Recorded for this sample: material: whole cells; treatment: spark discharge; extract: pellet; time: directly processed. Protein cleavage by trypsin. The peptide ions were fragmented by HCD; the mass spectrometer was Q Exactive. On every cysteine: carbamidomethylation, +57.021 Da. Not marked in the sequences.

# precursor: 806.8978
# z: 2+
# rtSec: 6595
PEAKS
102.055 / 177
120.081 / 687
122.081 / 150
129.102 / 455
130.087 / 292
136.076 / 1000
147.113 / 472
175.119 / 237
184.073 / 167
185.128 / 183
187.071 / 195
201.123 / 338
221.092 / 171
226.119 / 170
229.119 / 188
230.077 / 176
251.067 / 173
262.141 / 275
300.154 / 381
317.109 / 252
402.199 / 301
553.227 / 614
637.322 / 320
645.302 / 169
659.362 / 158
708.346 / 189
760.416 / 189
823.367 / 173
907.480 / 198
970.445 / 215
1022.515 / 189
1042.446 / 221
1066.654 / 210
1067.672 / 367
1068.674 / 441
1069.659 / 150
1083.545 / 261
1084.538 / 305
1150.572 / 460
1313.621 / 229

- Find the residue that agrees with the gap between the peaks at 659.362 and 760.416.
  The spacing comes out at 101.054. That corresponds to threonine (T), residue mass 101.048.

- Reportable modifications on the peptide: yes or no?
  Modifications to report: none.

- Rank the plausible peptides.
  ADIYGADFTNALVDK
Estimated confidence: very high

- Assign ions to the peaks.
  Imm-F 120.081
y1-18 129.102
y1-17 130.087
Imm-Y 136.076
y1 147.113
int(AL) 185.128
b2 187.071
int(DI-28) 201.123
int(YG) 221.092
int(DI) 229.119
y2 262.141
b3 300.154
y6 659.362
y7 760.416
y8 907.480
y9 1022.515
y11 1150.572
y12 1313.621

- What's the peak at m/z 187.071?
  m/z 187.071 = b2; the first 2 residues (AD), charge 1+.

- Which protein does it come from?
  Thylakoid lumenal protein (D9Q98_002024, A0A9D4TVW6), residues 175 to 189.